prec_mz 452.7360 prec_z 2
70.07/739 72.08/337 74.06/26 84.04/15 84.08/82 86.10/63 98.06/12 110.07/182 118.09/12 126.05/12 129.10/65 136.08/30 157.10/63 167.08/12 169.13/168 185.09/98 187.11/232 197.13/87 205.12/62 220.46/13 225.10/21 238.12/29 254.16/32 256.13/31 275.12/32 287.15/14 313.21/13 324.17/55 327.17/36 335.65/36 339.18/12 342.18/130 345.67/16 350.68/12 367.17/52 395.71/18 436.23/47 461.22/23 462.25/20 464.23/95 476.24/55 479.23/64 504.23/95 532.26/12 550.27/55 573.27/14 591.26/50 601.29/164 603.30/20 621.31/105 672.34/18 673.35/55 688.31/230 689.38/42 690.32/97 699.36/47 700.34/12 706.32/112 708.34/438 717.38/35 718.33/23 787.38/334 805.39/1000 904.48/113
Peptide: VPSAAHHSV [firm]
Monoisotopic mass: 903.4563 Da
Precursor error: +1.3 ppm
Explained intensity: 78%
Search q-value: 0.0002
Protein: mRNA-decapping enzyme 1A (DCP1A, Q9NPI6)
Protein's organism: Homo sapiens
Neutral mass: 903.457 Da
Annotation: 805.39 y8+ | 70.07 immonium P | 708.34 y7+ | 72.08 immonium V | 787.38 b8+ | 187.11 y2-H2O+ | 110.07 immonium H | 169.13 a2+ | 601.29 internal PSAAHH | 342.18 y3+ | 621.31 y6+ | 185.09 internal PS | 690.32 y7-H2O+ | 464.23 internal PSAAH | 197.13 b2+ | 479.23 y4+ | 157.10 internal PS-CO | 205.12 y2+ | 324.17 y3-H2O+ | 550.27 y5+ | 367.17 internal SAAH | 327.17 internal PSAA | 275.12 internal HH | 256.13 internal PSA | 238.12 internal PSA-H2O | 461.22 y4-H2O+ | 225.10 internal HS | 603.30 y6-H2O+ | 345.67 y7-H2O++ | 350.68 b7++ | 167.08 internal PS-H2O | 532.26 y5-H2O+ | 700.34 b7+ | 118.09 y1+

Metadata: Organism of origin: Homo sapiens. Digestion enzyme: none used. The mass spectrometer used for acquisition was orbitrap.